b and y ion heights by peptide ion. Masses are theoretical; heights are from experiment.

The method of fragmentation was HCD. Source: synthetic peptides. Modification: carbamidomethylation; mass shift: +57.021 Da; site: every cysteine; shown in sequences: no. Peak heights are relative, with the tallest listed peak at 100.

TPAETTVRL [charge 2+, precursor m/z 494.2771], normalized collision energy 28
BEGIN PEAKS
132.10 | 1 y1
199.11 | 17 b2
270.14 | 9 b3
288.20 | 2 y2
387.27 | 3 y3
399.19 | 8 b4
428.73 | 5 b8²⁺
443.75 | 100 y8²⁺
488.32 | 10 y4
500.24 | 1 b5
589.37 | 29 y5
718.41 | 27 y6
789.45 | 45 y7
886.50 | 6 y8
END PEAKS

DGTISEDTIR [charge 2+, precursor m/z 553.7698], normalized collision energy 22
BEGIN PEAKS
173.06 | 2 b2
175.12 | 3 y1
274.10 | 37 b3
288.20 | 1 y2
387.19 | 8 b4
389.25 | 3 y3
417.22 | 7 y7²⁺
467.75 | 6 y8²⁺
474.22 | 3 b5
504.28 | 8 y4
633.32 | 17 y5
720.35 | 100 y6
833.44 | 32 y7
934.48 | 2 y8
END PEAKS

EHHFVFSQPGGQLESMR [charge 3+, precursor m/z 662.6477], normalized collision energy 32
BEGIN PEAKS
175.12 | 9 y1
267.11 | 7 b2
306.16 | 2 y2
325.66 | 5 b5²⁺
393.19 | 14 y3
399.19 | 8 b6²⁺
404.17 | 18 b3
442.71 | 6 b7²⁺
487.74 | 58 y9²⁺
506.74 | 4 b8²⁺
522.23 | 22 y4
551.24 | 19 b4
635.32 | 23 y5
650.30 | 30 b5
763.38 | 7 y6
797.37 | 13 b6
820.40 | 19 y7
877.42 | 42 y8
884.40 | 6 b7
974.47 | 100 y9
1012.46 | 7 b8
1189.56 | 1 y11
END PEAKS

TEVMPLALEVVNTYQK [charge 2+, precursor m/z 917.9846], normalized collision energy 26
BEGIN PEAKS
147.11 | 2 y1
231.10 | 41 b2
275.17 | 2 y2
330.17 | 100 b3
438.23 | 5 y3
461.21 | 15 b4
539.28 | 4 y4
558.26 | 2 b5
653.33 | 14 y5
671.34 | 4 b6
687.89 | 51 y12²⁺
742.38 | 6 b7
752.39 | 14 y6
753.41 | 25 y13²⁺
851.46 | 13 y7
855.46 | 4 b8
980.50 | 24 y8
984.51 | 3 b9
1083.58 | 3 b10
1093.59 | 29 y9
1164.63 | 23 y10
1182.64 | 2 b11
1277.71 | 7 y11
1374.76 | 90 y12
1505.80 | 8 y13
1604.87 | 2 y14
END PEAKS

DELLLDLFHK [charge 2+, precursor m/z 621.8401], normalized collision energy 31
BEGIN PEAKS
147.11 | 6 y1
245.08 | 100 b2
284.17 | 25 y2
358.16 | 70 b3
386.72 | 2 y6²⁺
431.24 | 13 y3
443.26 | 7 y7²⁺
471.24 | 17 b4
499.81 | 16 y8²⁺
544.32 | 17 y4
564.33 | 1 y9²⁺
584.33 | 3 b5
659.35 | 38 y5
699.36 | 4 b6
772.44 | 82 y6
885.52 | 61 y7
998.60 | 24 y8
1096.57 | 2 b9
END PEAKS

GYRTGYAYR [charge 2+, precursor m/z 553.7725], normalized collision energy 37
BEGIN PEAKS
175.12 | 99 y1
221.09 | 17 b2
338.18 | 8 y2
377.19 | 15 b3
409.22 | 13 y3
443.73 | 8 y7²⁺
572.28 | 9 y4
629.30 | 53 y5
698.33 | 26 b6
730.35 | 100 y6
769.36 | 69 b7
932.43 | 15 b8
END PEAKS

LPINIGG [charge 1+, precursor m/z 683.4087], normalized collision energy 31
BEGIN PEAKS
211.14 | 37 b2
246.14 | 4 y3
324.23 | 12 b3
360.19 | 6 y4
438.27 | 100 b4
473.27 | 1 y5
551.36 | 30 b5
570.32 | 19 y6
608.38 | 3 b6
END PEAKS

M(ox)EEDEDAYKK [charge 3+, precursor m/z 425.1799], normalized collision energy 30
BEGIN PEAKS
147.11 | 44 y1
219.64 | 11 y3²⁺
255.16 | 90 y4²⁺
275.21 | 54 y2
277.09 | 20 b2
312.67 | 39 y5²⁺
377.19 | 18 y6²⁺
406.13 | 13 b3
434.71 | 42 y7²⁺
438.27 | 100 y3
499.23 | 18 y8²⁺
509.31 | 85 y4
521.15 | 29 b4
624.34 | 51 y5
650.20 | 9 b5
753.38 | 15 y6
765.22 | 8 b6
868.40 | 14 y7
END PEAKS

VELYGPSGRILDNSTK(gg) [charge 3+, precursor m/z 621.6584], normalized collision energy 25
BEGIN PEAKS
229.12 | 84 b2
261.16 | 27 y1
342.20 | 30 b3
362.20 | 12 y2
449.24 | 6 y3
505.27 | 4 b4
559.30 | 1 y9²⁺
562.29 | 3 b5
563.28 | 7 y4
651.34 | 41 y11²⁺
678.31 | 7 y5
679.85 | 87 y12²⁺
761.39 | 87 y13²⁺
791.39 | 3 y6
817.93 | 100 y14²⁺
882.45 | 23 y15²⁺
959.49 | 4 b9
1072.58 | 4 b10
1117.60 | 2 y9
1204.63 | 1 y10
1301.68 | 2 y11
1358.70 | 3 y12
END PEAKS

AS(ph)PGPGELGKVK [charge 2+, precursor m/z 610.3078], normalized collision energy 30
BEGIN PEAKS
147.11 | 18 y1
239.04 | 3 b2
246.18 | 9 y2
414.25 | 20 y8²⁺
431.30 | 5 y4
442.76 | 4 y9²⁺
491.29 | 100 y10²⁺
544.38 | 5 y5
574.79 | 4 y11²⁺
730.45 | 2 y7
827.50 | 22 y8
884.52 | 26 y9
981.57 | 7 y10
END PEAKS

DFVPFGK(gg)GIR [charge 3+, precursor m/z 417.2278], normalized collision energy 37
BEGIN PEAKS
175.12 | 21 y1
263.10 | 43 b2
288.20 | 3 y2
294.18 | 3 y4²⁺
345.22 | 24 y3
362.17 | 1 b3
396.23 | 2 y6²⁺
444.76 | 20 y7²⁺
587.36 | 21 y4
644.38 | 83 y5
791.45 | 100 y6
888.51 | 10 y7
END PEAKS

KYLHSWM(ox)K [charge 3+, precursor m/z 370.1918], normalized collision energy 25
BEGIN PEAKS
147.11 | 15 y1
271.66 | 18 b4²⁺
284.13 | 13 y4²⁺
294.15 | 18 y2
315.17 | 5 b5²⁺
352.66 | 58 y5²⁺
405.25 | 12 b3
408.21 | 2 b6²⁺
409.20 | 24 y6²⁺
480.23 | 22 y3
481.73 | 33 b7²⁺
490.74 | 100 y7²⁺
542.31 | 8 b4
567.26 | 60 y4
629.34 | 4 b5
704.32 | 28 y5
817.40 | 3 y6
END PEAKS

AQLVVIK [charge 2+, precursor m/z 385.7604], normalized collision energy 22
BEGIN PEAKS
147.11 | 14 y1
200.10 | 92 b2
260.20 | 19 y2
313.19 | 12 b3
350.24 | 13 y6²⁺
359.27 | 16 y3
412.26 | 4 b4
458.33 | 24 y4
511.32 | 3 b5
571.42 | 100 y5
699.48 | 5 y6
END PEAKS